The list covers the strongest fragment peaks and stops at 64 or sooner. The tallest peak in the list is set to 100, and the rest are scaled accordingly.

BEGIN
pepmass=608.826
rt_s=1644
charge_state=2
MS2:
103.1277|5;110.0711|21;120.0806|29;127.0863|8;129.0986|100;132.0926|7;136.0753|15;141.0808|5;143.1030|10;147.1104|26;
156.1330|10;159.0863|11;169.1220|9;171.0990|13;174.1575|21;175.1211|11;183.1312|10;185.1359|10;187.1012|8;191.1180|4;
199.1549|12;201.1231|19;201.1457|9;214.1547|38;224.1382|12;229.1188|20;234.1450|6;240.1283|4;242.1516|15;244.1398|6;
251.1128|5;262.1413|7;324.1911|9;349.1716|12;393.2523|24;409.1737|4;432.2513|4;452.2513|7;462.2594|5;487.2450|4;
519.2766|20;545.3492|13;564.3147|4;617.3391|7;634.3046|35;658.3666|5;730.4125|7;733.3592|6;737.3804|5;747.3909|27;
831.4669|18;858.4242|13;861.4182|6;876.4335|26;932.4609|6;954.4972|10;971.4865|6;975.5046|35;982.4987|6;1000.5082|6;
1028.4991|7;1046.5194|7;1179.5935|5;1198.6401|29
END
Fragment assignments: y(1) at 147.1104, y(2) at 262.1413, y(3) at 349.1716, y(4) at 462.2594, y(5) at 519.2766, y(6) at 634.3046, y(7) at 747.3909, y(8) at 876.4335, y(9) at 975.5046, b(2) at 242.1516, y(8)-H2O at 858.4242, b(2)-H2O at 224.1382, b(3)-NH3 at 324.1911, b(4)-H2O at 452.2513, b(7)-H2O at 737.3804, a(2) at 214.1547
Shortlist:
- QIVELN[+0.9840]GLSDK (confidence 99%)
PTMs: deamidation on N6; Chemical formula: C52H89N13O20; Theoretical neutral mass: 1215.6347 Da; Share of listed intensity explained: 34%; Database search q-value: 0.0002; Observed mass: 1215.637 Da

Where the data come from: Digestion of the proteins employed trypsin.